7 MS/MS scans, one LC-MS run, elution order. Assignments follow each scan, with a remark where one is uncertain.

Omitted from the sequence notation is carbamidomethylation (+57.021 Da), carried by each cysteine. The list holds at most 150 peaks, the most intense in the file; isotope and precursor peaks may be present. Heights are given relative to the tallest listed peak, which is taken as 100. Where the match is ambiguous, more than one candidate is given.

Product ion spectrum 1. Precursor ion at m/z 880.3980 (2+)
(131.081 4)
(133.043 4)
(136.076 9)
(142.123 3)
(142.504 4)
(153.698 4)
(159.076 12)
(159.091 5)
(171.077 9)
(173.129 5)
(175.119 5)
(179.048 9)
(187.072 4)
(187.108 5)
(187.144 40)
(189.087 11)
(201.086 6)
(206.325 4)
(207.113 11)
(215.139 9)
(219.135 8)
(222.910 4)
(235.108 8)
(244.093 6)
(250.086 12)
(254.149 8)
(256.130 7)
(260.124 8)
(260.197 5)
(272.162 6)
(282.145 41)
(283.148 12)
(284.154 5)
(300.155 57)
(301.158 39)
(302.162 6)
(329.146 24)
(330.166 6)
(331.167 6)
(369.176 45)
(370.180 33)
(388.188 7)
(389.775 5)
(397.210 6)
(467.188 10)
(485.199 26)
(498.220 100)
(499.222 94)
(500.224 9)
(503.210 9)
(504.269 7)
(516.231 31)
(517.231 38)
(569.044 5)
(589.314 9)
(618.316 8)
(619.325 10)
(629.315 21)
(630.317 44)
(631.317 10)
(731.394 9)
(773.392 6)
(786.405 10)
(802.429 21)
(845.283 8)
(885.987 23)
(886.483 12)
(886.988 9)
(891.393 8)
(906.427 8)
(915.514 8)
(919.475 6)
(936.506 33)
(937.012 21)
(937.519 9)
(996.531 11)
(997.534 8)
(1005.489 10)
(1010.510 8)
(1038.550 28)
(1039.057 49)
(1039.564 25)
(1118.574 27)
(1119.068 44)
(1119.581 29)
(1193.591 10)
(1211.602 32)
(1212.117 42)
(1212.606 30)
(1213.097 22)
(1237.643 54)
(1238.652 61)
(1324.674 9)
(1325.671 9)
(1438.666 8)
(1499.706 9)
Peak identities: 260.197 is y2 | 504.269 is y4 | 618.316 is y5 | 731.394 is y6 | 802.429 is y7 | 915.514 is y8 | 1193.591 is y10 | 235.108 is b2 | 845.283 is b7 | 207.113 is a2 | 133.043 is immonium C(cam) | 136.076 is immonium Y
Interpretation: AYDGCDYIALNEDLK 90%
Elemental formula: C76H114N18O28S | Calculated monoisotopic mass: 1758.7771 Da | Peptide ends: one end was not made by the enzyme

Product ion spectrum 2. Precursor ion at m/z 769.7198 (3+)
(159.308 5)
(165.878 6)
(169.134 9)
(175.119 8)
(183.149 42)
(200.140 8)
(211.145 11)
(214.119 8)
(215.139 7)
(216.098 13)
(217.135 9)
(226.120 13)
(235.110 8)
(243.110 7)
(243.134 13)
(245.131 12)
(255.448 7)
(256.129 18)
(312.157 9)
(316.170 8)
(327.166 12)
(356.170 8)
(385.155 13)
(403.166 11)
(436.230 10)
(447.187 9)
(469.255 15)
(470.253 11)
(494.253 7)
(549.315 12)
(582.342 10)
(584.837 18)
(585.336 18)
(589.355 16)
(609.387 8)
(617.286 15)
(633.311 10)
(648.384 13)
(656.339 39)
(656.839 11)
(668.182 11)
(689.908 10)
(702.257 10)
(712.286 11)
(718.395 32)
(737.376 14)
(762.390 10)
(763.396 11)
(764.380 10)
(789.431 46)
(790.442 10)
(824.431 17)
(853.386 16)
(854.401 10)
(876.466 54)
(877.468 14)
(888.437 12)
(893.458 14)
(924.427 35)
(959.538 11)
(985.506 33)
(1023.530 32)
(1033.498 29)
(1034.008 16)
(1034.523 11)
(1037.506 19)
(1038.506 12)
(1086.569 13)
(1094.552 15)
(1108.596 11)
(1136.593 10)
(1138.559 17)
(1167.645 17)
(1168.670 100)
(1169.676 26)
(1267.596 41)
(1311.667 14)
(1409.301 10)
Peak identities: 589.355 is y5 | 718.395 is y6 | 789.431 is y7 | 876.466 is y8 | 1023.530 is y9 | 1138.559 is y10 | 1267.596 is y11 | 356.170 is b3 | 469.255 is b4 | 582.342 is b5 | 824.431 is b7 | 893.458 is b8-H2O | 790.442 is y7 iso1 | 877.468 is y8 iso1
Interpretation: FAHLLNQSQEDFSAESELLK at M+1 99%
Elemental formula: C102H156N26O35 | Calculated monoisotopic mass: 2305.1226 Da | Taxon: Mus musculus

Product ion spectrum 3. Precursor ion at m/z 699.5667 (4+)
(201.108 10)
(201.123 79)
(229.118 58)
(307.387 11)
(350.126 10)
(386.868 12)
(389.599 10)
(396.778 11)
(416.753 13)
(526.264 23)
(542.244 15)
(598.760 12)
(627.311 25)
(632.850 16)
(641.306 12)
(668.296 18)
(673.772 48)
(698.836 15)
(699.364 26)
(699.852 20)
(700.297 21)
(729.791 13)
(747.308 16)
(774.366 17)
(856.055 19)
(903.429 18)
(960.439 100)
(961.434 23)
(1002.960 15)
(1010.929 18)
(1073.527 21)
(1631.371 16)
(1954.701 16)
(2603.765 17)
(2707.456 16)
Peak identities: 526.264 is y4 | 627.311 is y5 | 774.366 is y6 | 903.429 is y7 | 960.439 is y8 | 1073.527 is y9 | 668.296 is y17+++ | 856.055 is y21+++ | 229.118 is b2 | 1010.929 is b17++ | 201.123 is a2
Interpretation: VEVYDWDRDGSHDFIGEFTTSYR at M+1 85%
Elemental formula: C125H172N32O42 | Calculated monoisotopic mass: 2793.2307 Da

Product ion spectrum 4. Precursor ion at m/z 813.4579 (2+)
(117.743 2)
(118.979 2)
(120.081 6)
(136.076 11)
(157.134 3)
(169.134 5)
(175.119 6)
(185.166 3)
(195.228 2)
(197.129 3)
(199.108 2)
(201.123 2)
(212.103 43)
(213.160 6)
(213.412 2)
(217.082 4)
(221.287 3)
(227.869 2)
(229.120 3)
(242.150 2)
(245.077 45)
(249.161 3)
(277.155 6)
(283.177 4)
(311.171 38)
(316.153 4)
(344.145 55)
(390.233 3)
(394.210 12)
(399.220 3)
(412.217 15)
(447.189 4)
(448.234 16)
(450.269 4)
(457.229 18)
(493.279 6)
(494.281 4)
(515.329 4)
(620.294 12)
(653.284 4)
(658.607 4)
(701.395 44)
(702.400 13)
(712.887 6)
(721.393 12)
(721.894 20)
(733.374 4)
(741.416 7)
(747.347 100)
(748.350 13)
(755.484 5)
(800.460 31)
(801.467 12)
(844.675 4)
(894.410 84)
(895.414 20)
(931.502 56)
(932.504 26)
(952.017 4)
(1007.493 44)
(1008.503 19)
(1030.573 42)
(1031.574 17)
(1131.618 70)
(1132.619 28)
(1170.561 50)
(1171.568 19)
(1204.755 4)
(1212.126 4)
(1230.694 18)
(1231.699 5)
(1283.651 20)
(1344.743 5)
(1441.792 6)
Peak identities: 175.119 is y1 | 515.329 is y5 | 701.395 is y7 | 800.460 is y8 | 931.502 is y9 | 1030.573 is y10 | 1131.618 is y11 | 1230.694 is y12 | 1344.743 is y13 | 1441.792 is y14 | 721.393 is y14++ | 712.887 is y14-NH3++ | 157.134 is a2 | 311.171 is int(PNV) | 412.217 is int(PNVT) | 702.400 is y7 iso1 | 721.894 is y14++ iso1 | 801.467 is y8 iso1 | 932.504 is y9 iso1 | 1031.574 is y10 iso1 | 1132.619 is y11 iso1 | 1231.699 is y12 iso1
Interpretation: IAPNVTVMVGELVGAR 99%
Elemental formula: C71H124N20O21S | Calculated monoisotopic mass: 1624.8971 Da | Taxon: Mus musculus | Peptide ends: one end was not made by the enzyme

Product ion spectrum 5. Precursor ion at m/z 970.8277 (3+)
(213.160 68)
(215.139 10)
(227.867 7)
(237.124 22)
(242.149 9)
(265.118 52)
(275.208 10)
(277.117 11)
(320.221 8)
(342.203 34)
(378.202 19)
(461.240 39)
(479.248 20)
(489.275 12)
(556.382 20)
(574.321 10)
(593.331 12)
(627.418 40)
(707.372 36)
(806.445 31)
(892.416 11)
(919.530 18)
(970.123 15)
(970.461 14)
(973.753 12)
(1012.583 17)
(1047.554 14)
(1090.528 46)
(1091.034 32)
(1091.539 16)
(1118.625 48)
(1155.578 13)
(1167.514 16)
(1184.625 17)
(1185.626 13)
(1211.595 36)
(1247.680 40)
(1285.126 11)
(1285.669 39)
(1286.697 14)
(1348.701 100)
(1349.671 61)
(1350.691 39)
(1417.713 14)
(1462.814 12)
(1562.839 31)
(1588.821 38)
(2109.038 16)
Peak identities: 275.208 is y2 | 556.382 is y5 | 627.418 is y6 | 1012.583 is y10 | 1184.625 is y12 | 1285.669 is y13 | 1588.821 is y16 | 1090.528 is y21++ | 213.160 is b2 | 342.203 is b3 | 489.275 is b4 | 1091.034 is y21++ iso1 | 1091.539 is y21++ iso2 | 1185.626 is y12 iso1
Interpretation: IVEFLQSFDEITAMTGDGVNDAPALKK at M+1 55% / IVEFLQ(deam)SFDEITAMTGDGVNDAPALKK 35%
Deamidation and a 13C precursor both add about 1 Da.
Taxon: Mus musculus

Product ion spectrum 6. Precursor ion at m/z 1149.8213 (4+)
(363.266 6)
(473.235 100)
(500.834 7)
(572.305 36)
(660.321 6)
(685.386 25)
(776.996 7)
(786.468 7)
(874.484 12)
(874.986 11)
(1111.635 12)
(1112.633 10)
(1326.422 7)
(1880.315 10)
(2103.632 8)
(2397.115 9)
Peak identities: 473.235 is y3 | 572.305 is y4
Interpretation: VMQKLDDDGLPFIGAKLEYGDPYYSYLNLNTGEGFVVYYK at M+1 55% / RNTVIGTPFWMAPEVIQEIGYNCVADIWSLGITSIEMAEGK 5%
More than one peptide fits the precursor and some of the fragments.

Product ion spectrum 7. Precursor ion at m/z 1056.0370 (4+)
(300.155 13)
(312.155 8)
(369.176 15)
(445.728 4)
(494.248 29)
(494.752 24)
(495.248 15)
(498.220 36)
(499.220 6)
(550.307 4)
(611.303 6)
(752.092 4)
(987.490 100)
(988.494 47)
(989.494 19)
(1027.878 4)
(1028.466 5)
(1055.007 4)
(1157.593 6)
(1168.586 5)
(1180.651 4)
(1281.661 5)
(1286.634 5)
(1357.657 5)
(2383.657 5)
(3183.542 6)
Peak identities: 987.490 is b8 | 1157.593 is b10 | 1286.634 is b11 | 300.155 is int(IGE) | 988.494 is b8 iso1 | 989.494 is b8 iso2
Interpretation: SLSFLFEYIGEMGKDYIYAVTPLLEDALMDRDLVHR at M+1 60%

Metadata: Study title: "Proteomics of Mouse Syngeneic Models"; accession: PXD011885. Species sampled: Mus musculus. Conditions of this sample: strain: EMT6; tumor type: breast cancer; extract: membrane-enriched fraction. Proteins were digested with trypsin. The instrument in this experiment was Q Exactive; ions were fragmented by HCD.